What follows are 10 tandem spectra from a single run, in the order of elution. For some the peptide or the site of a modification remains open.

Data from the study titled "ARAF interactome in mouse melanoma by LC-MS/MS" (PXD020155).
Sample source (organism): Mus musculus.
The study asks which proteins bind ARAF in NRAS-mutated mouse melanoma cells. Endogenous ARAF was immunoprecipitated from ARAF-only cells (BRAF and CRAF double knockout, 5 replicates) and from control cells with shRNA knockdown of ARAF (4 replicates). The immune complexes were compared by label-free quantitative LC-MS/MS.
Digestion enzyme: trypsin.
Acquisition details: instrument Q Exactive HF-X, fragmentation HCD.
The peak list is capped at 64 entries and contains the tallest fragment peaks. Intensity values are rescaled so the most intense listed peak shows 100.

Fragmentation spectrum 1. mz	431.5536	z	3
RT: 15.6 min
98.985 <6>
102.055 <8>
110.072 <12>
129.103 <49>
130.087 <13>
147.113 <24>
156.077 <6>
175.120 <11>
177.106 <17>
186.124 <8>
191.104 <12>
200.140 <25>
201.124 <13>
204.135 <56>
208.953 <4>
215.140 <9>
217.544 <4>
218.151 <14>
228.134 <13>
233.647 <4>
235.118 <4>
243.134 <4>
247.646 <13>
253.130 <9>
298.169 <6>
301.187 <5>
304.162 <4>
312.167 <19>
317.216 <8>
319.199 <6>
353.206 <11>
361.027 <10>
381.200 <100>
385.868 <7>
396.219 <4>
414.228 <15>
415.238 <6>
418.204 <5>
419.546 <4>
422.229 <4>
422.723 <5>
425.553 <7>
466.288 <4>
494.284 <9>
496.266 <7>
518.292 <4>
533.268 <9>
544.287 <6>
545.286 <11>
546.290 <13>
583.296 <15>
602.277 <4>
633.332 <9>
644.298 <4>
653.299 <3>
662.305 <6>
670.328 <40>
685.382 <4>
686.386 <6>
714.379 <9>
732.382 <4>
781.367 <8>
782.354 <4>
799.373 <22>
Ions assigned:
- 156.077: y1 +H
- 253.130: y2 +P
- 496.266: y4 +SR
- 583.296: y5 +S
- 670.328: y6 +S
- 799.373: y7 +E
- 381.200: b3 +RSH
- 191.104: b3^2
- 494.284: b4 +L
- 247.646: b4^2
- 312.167: b5^2 +E
- 235.118: y2-H2O
- 653.299: y6-NH3
- 781.367: y7-H2O
- 353.206: a3
- 466.288: a4
- 425.553: precursor-H2O^3
- 418.204: internal SSSR
- 102.055: imm E
- 110.072: imm H
Peptide: RSHLESSSRPH (99%)

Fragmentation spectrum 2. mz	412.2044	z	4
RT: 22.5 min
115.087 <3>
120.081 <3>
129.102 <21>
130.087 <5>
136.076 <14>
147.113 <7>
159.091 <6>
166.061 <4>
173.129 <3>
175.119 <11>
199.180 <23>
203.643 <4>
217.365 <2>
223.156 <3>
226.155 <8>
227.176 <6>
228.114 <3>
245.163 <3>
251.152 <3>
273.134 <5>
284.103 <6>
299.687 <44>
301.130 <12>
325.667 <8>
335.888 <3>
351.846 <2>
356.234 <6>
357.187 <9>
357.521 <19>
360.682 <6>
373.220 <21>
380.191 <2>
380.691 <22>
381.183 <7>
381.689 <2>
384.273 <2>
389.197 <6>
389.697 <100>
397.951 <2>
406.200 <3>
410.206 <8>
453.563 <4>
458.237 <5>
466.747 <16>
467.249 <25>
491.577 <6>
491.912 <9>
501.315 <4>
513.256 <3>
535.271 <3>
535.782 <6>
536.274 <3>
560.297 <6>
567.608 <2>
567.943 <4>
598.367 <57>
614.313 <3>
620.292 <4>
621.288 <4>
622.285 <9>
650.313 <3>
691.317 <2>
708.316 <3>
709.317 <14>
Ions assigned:
- 147.113: y1 +K
- 380.191: y11^4
- 397.951: y12^4 +A
- 129.102: y1-H2O
- 130.087: y1-NH3
- 136.076: imm Y
- 159.091: imm W
Peptide: GAYRYHWQSHNVK (60%); other (40%)

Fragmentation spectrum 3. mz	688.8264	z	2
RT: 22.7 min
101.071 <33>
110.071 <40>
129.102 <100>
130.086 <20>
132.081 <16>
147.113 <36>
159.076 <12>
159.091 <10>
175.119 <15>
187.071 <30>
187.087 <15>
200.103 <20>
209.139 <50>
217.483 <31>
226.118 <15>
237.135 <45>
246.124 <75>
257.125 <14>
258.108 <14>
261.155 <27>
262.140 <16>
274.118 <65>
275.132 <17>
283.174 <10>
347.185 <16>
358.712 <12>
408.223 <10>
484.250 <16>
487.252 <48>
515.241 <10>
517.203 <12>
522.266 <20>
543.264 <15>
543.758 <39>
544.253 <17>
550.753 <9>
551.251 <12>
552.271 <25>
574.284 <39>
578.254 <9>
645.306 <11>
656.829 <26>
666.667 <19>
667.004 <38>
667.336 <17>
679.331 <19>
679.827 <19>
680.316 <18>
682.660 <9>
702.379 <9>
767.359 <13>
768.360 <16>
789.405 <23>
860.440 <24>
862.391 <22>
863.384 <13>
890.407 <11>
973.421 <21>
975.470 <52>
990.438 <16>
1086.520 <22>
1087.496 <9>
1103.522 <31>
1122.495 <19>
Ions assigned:
- 147.113: y1 +K
- 262.140: y2 +D
- 487.252: y4 +PQ
- 574.284: y5 +S
- 702.379: y6 +K
- 789.405: y7 +S
- 860.440: y8 +A
- 975.470: y9 +D
- 1103.522: y10 +Q
- 552.271: y10^2
- 645.306: y11^2 +W
- 274.118: b2 +SW
- 517.203: b4 +QD
- 890.407: b8
- 129.102: y1-H2O
- 130.086: y1-NH3
- 1086.520: y10-NH3
- 543.264: y10-H2O^2
- 543.758: y10-NH3^2
- 246.124: a2
- 679.827: precursor-H2O^2
- 680.316: precursor-NH3^2
- 159.076: internal AS
- 187.071: internal DA
- 226.118: internal PQ
- 101.071: imm Q
- 159.091: imm W
Peptide: SWQDASKSPQDK (99%)

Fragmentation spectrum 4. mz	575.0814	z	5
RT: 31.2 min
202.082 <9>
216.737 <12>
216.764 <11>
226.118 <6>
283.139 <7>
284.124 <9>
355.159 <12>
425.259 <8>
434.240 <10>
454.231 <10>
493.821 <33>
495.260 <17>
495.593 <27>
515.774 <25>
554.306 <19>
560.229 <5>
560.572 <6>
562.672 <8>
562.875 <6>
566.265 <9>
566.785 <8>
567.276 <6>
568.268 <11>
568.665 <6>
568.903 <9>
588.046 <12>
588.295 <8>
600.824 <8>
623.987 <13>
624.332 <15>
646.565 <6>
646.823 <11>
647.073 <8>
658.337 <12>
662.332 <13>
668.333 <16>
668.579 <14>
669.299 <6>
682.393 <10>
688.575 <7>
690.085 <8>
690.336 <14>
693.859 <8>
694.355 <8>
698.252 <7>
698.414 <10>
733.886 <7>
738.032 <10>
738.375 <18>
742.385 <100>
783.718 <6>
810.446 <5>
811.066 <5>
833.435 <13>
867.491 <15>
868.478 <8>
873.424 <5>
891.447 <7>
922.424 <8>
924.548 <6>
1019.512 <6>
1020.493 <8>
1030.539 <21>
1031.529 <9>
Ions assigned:
- 425.259: y3 +IHR
- 554.306: y4 +E
- 682.393: y5 +K
- 810.446: y6 +Q
- 867.491: y7 +G
- 434.240: y7^2
- 1030.539: y8 +Y
- 515.774: y8^2
- 600.824: y10^2 +AV
- 658.337: y11^2 +D
- 693.859: y12^2 +A
- 742.385: y13^2 +P
- 495.260: y13^3
- 623.987: y17^3
- 662.332: y18^3 +D
- 738.032: y21^3 +GGL
- 783.718: y22^3 +H
- 202.082: b2 +NS
- 284.124: internal PAD
- 355.159: internal PADA
- 454.231: internal PADAV
- 495.593: y13^3 isotope
- 694.355: y12^2 isotope
Peptide: NSSYAHGGLDSNGKPADAVYGQKEIHR (99%)

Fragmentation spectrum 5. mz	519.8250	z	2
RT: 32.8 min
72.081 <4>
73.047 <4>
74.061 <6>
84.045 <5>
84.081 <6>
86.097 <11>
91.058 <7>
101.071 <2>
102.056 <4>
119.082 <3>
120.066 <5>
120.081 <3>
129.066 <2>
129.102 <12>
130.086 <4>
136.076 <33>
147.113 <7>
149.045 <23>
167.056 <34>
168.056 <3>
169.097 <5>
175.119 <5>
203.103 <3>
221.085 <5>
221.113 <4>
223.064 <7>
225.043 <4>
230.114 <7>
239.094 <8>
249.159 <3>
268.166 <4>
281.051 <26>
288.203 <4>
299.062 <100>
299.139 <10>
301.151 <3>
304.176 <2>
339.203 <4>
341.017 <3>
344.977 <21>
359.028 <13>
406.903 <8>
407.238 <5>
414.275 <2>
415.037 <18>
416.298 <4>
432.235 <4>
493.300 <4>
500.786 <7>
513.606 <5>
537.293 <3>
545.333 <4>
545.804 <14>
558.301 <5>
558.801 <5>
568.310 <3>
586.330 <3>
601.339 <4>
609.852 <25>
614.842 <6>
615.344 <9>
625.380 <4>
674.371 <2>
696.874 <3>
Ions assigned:
- 147.113: y1 +K
- 414.275: y4 +PAV
- 625.380: b5
- 129.102: y1-H2O
- 130.086: y1-NH3
- 72.081: imm V
- 84.045: imm Q-NH3
- 84.081: imm K-NH3
- 86.097: imm L/I
- 101.071: imm Q
Peptide: RNQLLPAVK (90%)

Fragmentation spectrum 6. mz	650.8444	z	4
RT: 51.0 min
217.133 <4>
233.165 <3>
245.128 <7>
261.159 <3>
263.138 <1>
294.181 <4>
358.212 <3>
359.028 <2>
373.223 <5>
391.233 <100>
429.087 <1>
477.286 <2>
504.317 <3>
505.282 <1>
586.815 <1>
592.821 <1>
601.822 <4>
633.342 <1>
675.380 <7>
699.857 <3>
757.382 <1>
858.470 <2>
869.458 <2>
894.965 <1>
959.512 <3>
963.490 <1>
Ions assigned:
- 294.181: y2 +FK
- 675.380: y6
- 869.458: y8 +GH
- 586.815: y11^2 +GFV
- 699.857: y13^2 +PE
- 757.382: y14^2 +D
- 858.470: b8
- 959.512: b9 +T
- 601.822: b11^2 +KD
- 894.965: b17^2
- 963.490: b18^2 +H
- 592.821: b11-H2O^2
Peptide: LDRLTSTATKDPEGFVGHPVNAFK (90%)

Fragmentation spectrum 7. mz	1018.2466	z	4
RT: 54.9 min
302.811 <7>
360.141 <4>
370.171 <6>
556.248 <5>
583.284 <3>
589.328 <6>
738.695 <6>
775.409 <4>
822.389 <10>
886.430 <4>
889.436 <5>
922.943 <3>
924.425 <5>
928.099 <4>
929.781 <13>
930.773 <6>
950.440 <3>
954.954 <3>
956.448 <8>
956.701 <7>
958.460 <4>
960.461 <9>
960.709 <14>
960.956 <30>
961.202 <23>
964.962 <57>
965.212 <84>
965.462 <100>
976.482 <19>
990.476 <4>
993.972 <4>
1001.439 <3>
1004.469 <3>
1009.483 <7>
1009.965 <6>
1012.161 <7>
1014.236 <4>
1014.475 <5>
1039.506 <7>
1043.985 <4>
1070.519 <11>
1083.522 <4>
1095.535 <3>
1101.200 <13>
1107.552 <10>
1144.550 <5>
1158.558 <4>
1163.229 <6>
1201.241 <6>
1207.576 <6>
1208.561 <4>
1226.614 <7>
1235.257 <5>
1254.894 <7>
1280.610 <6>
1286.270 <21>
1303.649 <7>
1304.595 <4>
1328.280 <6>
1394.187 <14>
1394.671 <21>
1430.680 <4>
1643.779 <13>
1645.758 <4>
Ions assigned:
- 589.328: y7
- 775.409: y8 +W
- 889.436: y9 +N
- 976.482: y10 +S
- 1303.649: y13 +NNV
- 1643.779: y16 +PQD
- 822.389: y16^2
- 886.430: y17^2 +K
- 954.954: y18^2 +H
- 990.476: y19^2 +A
- 1083.522: y20^2 +W
- 1394.187: y26^2
- 929.781: y26^3
- 1101.200: y31^3
- 1163.229: y32^3 +W
- 1201.241: y33^3 +N
- 1286.270: y36^3 +PGT
- 964.962: y36^4
- 583.284: b6
- 958.460: y10-H2O
- 370.171: internal NPGT
- 556.248: internal PGTNW
- 965.212: y36^4 isotope
- 965.462: y36^4 2nd isotope
Peptide: VNPGTNWGESLKPGPQQNWAHKPQDNNVSNWGGAASVK (90%)

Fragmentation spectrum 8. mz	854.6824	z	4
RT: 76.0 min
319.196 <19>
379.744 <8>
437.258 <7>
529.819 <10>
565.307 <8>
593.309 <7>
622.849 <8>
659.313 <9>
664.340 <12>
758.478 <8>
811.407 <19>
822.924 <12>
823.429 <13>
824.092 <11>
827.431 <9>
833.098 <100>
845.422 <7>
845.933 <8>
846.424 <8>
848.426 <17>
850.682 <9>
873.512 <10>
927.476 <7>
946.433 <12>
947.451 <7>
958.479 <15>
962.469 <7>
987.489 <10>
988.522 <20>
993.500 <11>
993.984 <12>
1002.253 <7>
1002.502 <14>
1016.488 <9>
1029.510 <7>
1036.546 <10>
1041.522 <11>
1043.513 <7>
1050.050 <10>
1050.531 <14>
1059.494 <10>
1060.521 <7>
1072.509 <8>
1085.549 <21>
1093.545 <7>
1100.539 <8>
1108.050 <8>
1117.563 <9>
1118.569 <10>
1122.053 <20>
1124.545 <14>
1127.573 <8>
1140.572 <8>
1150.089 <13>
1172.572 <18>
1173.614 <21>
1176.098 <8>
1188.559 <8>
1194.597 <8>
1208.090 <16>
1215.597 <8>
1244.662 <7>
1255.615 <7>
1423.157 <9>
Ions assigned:
- 758.478: y7
- 379.744: y7^2
- 873.512: y8 +D
- 437.258: y8^2
- 988.522: y9 +D
- 1117.563: y10 +E
- 1036.546: y19^2
- 987.489: y26^3
- 593.309: b5
- 664.340: b6 +A
- 811.407: b7 +F
- 958.479: b8 +F
- 1215.597: b10 +QE
- 993.500: b17^2
- 1050.050: b18^2 +L
- 1085.549: b19^2 +A
- 1150.089: b20^2 +E
- 1100.539: y10-NH3
- 1041.522: b18-NH3^2
- 565.307: a5
- 1118.569: y10 isotope
Peptide: DLLNHAFFQEETGVRVELAEEDDGEKIAIK (90%)

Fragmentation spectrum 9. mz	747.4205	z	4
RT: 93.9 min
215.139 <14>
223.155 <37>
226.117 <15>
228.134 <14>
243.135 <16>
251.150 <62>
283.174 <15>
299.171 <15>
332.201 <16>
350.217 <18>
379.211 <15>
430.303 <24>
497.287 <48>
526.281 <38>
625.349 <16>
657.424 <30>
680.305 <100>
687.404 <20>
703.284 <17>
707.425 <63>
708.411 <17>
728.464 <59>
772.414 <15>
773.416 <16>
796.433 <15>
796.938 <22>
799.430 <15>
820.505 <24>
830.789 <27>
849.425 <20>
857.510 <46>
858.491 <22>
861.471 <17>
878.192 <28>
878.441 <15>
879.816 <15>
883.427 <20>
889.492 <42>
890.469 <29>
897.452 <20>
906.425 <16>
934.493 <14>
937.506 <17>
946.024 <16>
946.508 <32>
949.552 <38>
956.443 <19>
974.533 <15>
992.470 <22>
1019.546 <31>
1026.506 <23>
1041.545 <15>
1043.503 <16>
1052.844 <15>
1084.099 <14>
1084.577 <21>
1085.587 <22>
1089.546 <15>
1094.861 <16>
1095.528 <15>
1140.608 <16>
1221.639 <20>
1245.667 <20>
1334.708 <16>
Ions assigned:
- 687.404: y6
- 1221.639: y10
- 1334.708: y11 +I
- 796.433: y13^2 +KE
- 889.492: y15^2 +SV
- 946.024: y16^2 +L
- 1019.546: y17^2 +F
- 1084.099: y18^2 +E
- 1140.608: y19^2 +L
- 830.789: y21^3 +PL
- 879.816: y22^3 +F
- 251.150: b2 +HL
- 350.217: b3 +V
- 497.287: b4 +F
- 707.425: b6 +PL
- 820.505: b7 +L
- 949.552: b8 +E
- 1041.545: y9-NH3
- 937.506: y16-NH3^2
- 223.155: a2
- 299.171: internal LQG
- 796.938: y13^2 isotope
Peptide: HLVFPLLEFLSVKEIYNEKELLQGK (99%)

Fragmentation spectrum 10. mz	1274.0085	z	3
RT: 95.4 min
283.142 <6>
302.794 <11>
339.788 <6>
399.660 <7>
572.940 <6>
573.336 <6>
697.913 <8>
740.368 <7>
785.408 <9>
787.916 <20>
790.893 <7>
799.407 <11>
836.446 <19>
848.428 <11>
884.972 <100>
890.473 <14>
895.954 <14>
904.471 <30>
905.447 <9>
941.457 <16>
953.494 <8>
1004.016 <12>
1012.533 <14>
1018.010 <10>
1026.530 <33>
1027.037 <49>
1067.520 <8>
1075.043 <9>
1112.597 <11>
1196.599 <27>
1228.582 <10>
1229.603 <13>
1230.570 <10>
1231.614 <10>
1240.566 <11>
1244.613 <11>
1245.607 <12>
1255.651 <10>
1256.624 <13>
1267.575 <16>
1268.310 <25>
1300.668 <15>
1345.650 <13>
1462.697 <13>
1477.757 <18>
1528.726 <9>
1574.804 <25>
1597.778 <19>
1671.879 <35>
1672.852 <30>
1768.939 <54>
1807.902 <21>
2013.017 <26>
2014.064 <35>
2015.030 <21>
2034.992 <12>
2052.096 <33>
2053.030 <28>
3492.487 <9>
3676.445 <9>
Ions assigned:
- 1196.599: y10
- 1477.757: y13 +PAL
- 1574.804: y14 +P
- 787.916: y14^2
- 1671.879: y15 +P
- 836.446: y15^2
- 1768.939: y16 +P
- 884.972: y16^2
- 2013.017: y18 +PF
- 1597.778: b14
- 799.407: b14^2
- 1807.902: b16 +PL
- 904.471: b16^2
- 2052.096: b18 +PF
- 1026.530: b18^2
- 1075.043: b19^2 +P
- 790.893: b14-NH3^2
- 895.954: b16-NH3^2
- 2034.992: b18-NH3
- 1018.010: b18-NH3^2
- 1268.310: precursor-NH3^3
- 573.336: internal PPPPAL
- 1027.037: b18^2 isotope
Peptide: QSILEGLSFSRQNHPLPFPPPPALPFYPASVYPR (60%); other (40%)